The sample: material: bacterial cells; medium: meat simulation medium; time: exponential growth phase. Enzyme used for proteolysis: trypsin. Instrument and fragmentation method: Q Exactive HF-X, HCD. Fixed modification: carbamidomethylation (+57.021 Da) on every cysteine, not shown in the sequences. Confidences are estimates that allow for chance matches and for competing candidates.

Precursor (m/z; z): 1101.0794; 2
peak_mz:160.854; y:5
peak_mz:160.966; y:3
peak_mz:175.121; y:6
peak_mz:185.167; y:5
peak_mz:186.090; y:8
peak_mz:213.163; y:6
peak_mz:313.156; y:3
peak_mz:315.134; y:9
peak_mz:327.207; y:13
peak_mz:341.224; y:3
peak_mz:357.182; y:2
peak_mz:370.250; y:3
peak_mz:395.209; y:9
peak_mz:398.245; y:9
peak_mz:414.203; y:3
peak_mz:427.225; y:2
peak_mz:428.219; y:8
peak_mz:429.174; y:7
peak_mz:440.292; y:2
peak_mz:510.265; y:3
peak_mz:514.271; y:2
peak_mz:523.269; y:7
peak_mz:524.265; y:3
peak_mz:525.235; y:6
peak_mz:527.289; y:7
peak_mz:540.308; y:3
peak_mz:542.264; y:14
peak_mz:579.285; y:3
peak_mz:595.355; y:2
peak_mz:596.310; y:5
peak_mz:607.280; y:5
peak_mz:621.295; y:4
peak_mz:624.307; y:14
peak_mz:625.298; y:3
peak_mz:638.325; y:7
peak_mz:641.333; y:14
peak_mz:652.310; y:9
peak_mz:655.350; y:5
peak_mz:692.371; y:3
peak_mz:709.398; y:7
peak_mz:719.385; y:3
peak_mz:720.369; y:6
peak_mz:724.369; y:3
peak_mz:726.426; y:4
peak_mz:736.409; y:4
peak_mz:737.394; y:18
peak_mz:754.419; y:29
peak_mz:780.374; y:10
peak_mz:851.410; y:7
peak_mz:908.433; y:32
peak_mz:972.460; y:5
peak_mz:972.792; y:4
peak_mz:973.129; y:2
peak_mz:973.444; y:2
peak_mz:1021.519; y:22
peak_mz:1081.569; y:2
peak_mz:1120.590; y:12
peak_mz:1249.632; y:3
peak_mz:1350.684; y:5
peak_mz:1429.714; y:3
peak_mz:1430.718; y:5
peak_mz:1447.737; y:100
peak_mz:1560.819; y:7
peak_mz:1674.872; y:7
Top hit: LVNAENLPTEVLGAQEQGYR, 99%
Modified residues: none; Calculated mass: 2200.1124 Da; Error: +14.5 ppm; Matched intensity: 79%; Backbone bonds with an ion: 17 of 19; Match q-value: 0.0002; Source protein: Cation-translocating P-type ATPase (RAK27_03330, A0AAW9JVL0)
Peak assignments: y13 1447.737; y8 908.433; b7 754.419; y9 1021.519; b7-NH3 737.394; b6-NH3 624.307; b6 641.333; b3 327.207; y10 1120.590; y6 780.374; y3 395.209; internal-NAE 315.134; b4 398.245; y5 652.310; internal-AENL 428.219; internal-NA 186.090; b5 527.289; y14 1560.819; y7 851.410; y15 1674.872; y4 523.269; b2 213.163; y1 175.121; y12 1350.684; a2 185.167; y13-NH3 1430.718; a7 726.426; b7-H2O 736.409; y11 1249.632; y13++ 724.369; y13-H2O 1429.714; a4 370.250; internal-VNAE 414.203; internal-VLGA 341.224; b5-NH3 510.265; internal-PTEVL 540.308; internal-ENL 357.182; internal-PTEV 427.225; b10 1081.569